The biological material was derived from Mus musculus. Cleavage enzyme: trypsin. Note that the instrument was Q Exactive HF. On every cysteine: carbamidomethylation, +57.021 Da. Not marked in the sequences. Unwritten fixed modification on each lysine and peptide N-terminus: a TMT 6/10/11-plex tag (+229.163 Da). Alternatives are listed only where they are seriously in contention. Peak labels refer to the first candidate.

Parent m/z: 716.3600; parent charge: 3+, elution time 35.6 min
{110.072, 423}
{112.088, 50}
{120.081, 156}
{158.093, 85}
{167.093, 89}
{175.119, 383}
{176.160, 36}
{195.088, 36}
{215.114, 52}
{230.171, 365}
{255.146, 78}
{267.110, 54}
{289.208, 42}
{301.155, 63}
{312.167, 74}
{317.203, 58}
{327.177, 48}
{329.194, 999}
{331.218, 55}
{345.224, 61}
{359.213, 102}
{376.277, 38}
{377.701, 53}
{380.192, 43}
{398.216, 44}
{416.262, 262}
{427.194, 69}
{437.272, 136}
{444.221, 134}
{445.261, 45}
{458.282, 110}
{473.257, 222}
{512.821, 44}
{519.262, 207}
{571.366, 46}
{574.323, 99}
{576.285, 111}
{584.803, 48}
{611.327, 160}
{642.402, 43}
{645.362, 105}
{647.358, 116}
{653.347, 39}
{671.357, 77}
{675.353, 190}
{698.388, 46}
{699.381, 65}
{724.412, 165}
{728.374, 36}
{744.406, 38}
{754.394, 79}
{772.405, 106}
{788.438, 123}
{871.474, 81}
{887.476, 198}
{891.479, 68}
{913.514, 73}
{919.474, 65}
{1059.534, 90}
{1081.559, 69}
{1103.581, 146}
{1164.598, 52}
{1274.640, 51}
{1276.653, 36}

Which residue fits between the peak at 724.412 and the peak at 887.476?
The gap amounts to 163.064; the matching residue is tyrosine (Y) at residue mass 163.063.

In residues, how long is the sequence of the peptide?
The peptide is 16 residues long.

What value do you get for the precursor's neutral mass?
2146.058 Da, the result of (m/z minus 1.00728) times 3.

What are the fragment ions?
175.12	y1
345.22	y3
611.33	y5
724.41	y6
887.48	y7
1081.56	y9
359.21	b1
473.26	b2
671.36	b4
772.41	b5
919.47	b6
158.09	y1-NH3
1164.60	y10-CH4SO
653.35	b4-H2O
754.39	b5-H2O
1059.53	b8-CH4SO
331.22	a1
445.26	a2
744.41	a5
891.48	a6
380.19	LHE internal
110.07	imm H
112.09	imm R-NH3
120.08	imm F
230.17	intact tag

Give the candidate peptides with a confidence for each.
ENPTTFM[+15.9949]GHYLHEVAR
Confidence: confident
Not ruled out: none close

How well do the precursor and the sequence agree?
With a calculated m/z of 716.3562, the error comes to +5.3 ppm.

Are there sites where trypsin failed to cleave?
Count: 0.

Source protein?
Albumin (Alb, P07724), residues 153 to 168.